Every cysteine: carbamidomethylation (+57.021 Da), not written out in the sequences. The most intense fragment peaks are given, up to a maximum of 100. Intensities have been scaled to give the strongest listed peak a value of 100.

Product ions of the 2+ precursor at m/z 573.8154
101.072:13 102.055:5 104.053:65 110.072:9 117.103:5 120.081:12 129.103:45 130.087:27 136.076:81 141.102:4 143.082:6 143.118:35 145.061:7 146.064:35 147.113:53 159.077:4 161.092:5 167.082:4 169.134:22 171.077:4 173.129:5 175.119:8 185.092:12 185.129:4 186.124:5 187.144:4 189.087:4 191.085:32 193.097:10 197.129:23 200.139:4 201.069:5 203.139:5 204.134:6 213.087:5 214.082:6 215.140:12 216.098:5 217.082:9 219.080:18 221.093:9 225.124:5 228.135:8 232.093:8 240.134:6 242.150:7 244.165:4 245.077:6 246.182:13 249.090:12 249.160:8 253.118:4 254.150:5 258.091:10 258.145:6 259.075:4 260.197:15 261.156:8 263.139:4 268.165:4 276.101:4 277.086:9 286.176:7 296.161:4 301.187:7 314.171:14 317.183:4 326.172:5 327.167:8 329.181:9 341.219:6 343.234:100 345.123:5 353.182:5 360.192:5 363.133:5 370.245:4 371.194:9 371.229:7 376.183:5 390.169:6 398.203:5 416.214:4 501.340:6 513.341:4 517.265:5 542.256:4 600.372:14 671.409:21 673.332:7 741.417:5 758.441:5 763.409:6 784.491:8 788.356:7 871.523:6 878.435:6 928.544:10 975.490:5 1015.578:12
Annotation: 147.113 y1, 246.182 y2, 343.234 y3, 513.341 y5, 600.372 y6, 671.409 y7, 784.491 y8, 871.523 y9, 928.544 y10, 1015.578 y11, 219.080 b2, 276.101 b3, 363.133 b4, 129.103 y1-H2O, 130.087 y1-NH3, 201.069 b2-H2O, 258.091 b3-H2O, 345.123 b4-H2O, 191.085 a2, 214.082 int SGS-H2O, 216.098 int ASG, 232.093 int SGS, 240.134 int GSL-H2O, 258.145 int GSL, 268.165 int GIP, 329.181 int GSLA, 104.053 M immonium
Interpretation: MSGSLASGIPVK
Match confidence: 99%
Other contenders: -
Modifications: none
Elemental formula: C49H87N13O16S
Backbone bonds with an ion: 10 of 11
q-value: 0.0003
Source protein: C4a anaphylatoxin (LOC100059239, A0A9L0R7H5)
Protein's organism: Equus caballus
Neutral mass: 1145.616 Da
Specificity: one end was not made by the enzyme
Order not fixed by the main ion series: G8-I9

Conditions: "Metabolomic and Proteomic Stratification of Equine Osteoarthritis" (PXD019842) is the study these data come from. Sample from Equus caballus. Sample details: material: synovial fluid; extract: ProteoMiner depleted. enzyme=trypsin. Instrument: Q Exactive.